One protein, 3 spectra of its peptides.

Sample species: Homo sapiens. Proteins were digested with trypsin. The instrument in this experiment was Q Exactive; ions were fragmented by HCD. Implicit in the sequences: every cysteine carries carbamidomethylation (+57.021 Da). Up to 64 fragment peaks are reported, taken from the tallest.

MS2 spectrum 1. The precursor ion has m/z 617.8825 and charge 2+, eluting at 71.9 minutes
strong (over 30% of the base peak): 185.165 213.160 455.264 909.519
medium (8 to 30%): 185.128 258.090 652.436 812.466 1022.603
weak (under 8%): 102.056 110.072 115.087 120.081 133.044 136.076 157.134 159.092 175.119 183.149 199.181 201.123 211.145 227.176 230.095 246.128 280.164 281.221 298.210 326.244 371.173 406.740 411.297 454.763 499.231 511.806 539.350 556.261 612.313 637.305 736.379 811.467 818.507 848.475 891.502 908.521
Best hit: LVLPCLQLLR[+10.0083]
Confidence in the match: confident
Labelled peaks:
133.04: imm. C(cam)
183.15: internal LP-CO
185.13: y1
185.17: a2
199.18: internal LL-CO
211.15: internal LP
213.16: b2
227.18: internal LL
230.10: internal PC-CO
258.09: internal PC
298.21: y2
326.24: b3
371.17: internal LPC
406.74: y6 2+
411.30: y3
455.26: y7 2+
499.23: internal PCLQ
511.81: y8 2+
539.35: y4
612.31: internal PCLQL
652.44: y5
812.47: y6
909.52: y7
1022.60: y8

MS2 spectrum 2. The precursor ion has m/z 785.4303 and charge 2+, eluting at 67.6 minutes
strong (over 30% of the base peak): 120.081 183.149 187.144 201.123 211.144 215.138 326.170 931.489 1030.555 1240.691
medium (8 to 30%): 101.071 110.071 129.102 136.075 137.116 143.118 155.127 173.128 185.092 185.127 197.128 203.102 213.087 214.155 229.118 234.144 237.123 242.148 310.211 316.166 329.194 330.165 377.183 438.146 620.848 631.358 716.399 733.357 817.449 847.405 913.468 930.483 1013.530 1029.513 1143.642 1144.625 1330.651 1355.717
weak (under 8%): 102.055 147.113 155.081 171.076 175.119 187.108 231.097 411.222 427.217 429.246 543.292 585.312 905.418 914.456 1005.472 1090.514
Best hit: TLDPLVNTSSLIMR[+10.0083]
Confidence in the match: confident
Labelled peaks:
173.13: internal SL-CO
183.15: internal PL-CO
185.09: internal DP-CO
185.13: y1
187.14: a2
197.13: b2-H2O
201.12: internal SL
211.14: internal PL
213.09: internal DP
215.14: b2
229.12: internal LD
310.21: internal PLV
316.17: y2
326.17: internal LDP
330.17: b3
427.22: b4
429.25: y3
620.85: y11 2+
716.40: y6
817.45: y7
913.47: y8-H2O
914.46: y8-NH3
931.49: y8
1013.53: y9-NH3
1030.56: y9
1143.64: y10
1240.69: y11
1355.72: y12

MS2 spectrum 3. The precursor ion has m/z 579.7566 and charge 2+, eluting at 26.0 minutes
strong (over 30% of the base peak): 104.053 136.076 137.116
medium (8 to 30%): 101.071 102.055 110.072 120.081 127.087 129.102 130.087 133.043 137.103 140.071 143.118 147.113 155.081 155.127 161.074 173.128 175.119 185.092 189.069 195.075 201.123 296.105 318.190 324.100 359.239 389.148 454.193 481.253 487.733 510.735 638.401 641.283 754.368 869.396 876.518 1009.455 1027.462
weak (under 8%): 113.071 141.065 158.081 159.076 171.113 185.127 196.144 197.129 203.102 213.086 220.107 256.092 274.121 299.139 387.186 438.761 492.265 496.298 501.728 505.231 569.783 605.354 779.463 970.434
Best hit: MGTDICYYK[+8.0142]
Confidence in the match: confident
Labelled peaks:
104.05: imm. M
133.04: imm. C(cam)
136.08: imm. Y
137.12: y1-H2O
155.13: y1
161.07: a2
189.07: b2
318.19: y2
387.19: internal GTDI
389.15: internal DIC
481.25: y3
505.23: y8-H2O 2+
641.28: y4
754.37: y5
869.40: y6
970.43: y7
1009.46: y8-H2O
1027.46: y8

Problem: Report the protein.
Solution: Cytosolic carboxypeptidase 1 (AGTPBP1, Q9UPW5).

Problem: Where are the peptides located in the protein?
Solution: LVLPCLQLLR (175-184), TLDPLVNTSSLIMR (310-323), MGTDICYYK (800-808).

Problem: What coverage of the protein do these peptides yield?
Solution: The peptides include 33 of the 1226 residues of the protein (3%).